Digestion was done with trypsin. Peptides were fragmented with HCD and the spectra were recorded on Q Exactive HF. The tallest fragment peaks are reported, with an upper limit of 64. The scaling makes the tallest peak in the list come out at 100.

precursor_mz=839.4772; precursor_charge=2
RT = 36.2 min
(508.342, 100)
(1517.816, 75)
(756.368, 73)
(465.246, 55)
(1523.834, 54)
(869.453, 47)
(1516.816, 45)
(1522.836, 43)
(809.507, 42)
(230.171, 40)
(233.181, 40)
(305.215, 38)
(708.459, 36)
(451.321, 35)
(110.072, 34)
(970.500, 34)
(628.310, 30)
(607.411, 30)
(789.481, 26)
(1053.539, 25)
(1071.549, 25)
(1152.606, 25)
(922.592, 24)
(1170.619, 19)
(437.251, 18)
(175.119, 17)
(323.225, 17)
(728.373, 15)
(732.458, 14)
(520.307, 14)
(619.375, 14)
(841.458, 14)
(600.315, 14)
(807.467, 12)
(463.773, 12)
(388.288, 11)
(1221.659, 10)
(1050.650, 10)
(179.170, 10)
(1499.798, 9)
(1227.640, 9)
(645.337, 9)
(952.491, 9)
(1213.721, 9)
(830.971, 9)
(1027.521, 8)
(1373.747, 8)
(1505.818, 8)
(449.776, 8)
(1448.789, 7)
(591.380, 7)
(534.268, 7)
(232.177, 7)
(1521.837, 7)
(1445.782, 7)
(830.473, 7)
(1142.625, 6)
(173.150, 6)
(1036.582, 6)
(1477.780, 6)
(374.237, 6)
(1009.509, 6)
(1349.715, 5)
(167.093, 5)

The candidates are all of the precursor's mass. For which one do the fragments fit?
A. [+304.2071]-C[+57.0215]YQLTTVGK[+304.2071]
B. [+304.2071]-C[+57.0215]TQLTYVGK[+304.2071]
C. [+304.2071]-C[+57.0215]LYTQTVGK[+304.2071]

Option: A; peptide: [+304.2071]-C[+57.0215]YQLTTVGK[+304.2071].

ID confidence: very strong, 99%
Marked peaks: 451.321 is y1 | 508.342 is y2 | 607.411 is y3 | 708.459 is y4 | 809.507 is y5 | 922.592 is y6 | 1050.650 is y7 | 1213.721 is y8 | 465.246 is b1 | 628.310 is b2 | 756.368 is b3 | 869.453 is b4 | 970.500 is b5 | 1071.549 is b6 | 1170.619 is b7 | 1227.640 is b8 | 952.491 is b5-18 | 1053.539 is b6-18 | 1152.606 is b7-18 | 437.251 is a1 | 600.315 is a2 | 728.373 is a3 | 841.458 is a4 | 1142.625 is a7 | 830.473 is p-18(2+) | 830.971 is p-17(2+) | 305.215 is cleaved tag